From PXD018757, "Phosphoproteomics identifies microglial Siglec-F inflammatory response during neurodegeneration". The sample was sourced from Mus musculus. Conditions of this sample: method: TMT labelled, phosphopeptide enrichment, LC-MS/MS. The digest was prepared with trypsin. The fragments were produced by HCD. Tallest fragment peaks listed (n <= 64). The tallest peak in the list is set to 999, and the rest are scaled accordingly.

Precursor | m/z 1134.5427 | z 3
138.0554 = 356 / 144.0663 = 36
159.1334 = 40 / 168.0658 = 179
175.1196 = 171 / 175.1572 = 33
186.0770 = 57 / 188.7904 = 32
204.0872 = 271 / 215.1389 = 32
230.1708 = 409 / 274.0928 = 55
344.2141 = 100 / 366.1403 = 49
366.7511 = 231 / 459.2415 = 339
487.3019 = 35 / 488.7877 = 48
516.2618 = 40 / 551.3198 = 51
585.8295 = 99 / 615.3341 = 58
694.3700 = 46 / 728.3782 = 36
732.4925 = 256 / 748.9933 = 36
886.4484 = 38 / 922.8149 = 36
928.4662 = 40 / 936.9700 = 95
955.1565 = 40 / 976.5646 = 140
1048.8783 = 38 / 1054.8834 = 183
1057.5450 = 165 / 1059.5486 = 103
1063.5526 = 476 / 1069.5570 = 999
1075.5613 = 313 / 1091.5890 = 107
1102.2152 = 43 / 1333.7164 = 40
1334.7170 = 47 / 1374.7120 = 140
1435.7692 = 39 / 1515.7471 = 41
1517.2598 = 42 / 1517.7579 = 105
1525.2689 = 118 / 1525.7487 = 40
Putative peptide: [TMT6plex]-NDGVK[TMT6plex]ES[Phospho]SES[Phospho]TNTTIEDEDTK[TMT6plex]VR, very low; or [TMT6plex]-NDGVK[TMT6plex]ES[Phospho]SESTNTT[Phospho]IEDEDTK[TMT6plex]VR, very low; or [TMT6plex]-NDGVK[TMT6plex]ES[Phospho]S[Phospho]ESTNTTIEDEDTK[TMT6plex]VR, very low; or [TMT6plex]-NDGVK[TMT6plex]ES[Phospho]SESTNT[Phospho]TIEDEDTK[TMT6plex]VR, very low
Annotated peaks (best match):
ion	m/z
y1	175.1196
whole tag	230.1708
b1	344.2141
y4^2	366.7511
b2	459.2415
y6^2	488.7877
b3	516.2618
b6^2	551.3198
b7-H3PO4^2	585.8295
b4	615.3341
y4	732.4925
y6	976.5646
y7	1091.5890
y9	1333.7164
y9 iso1	1334.7170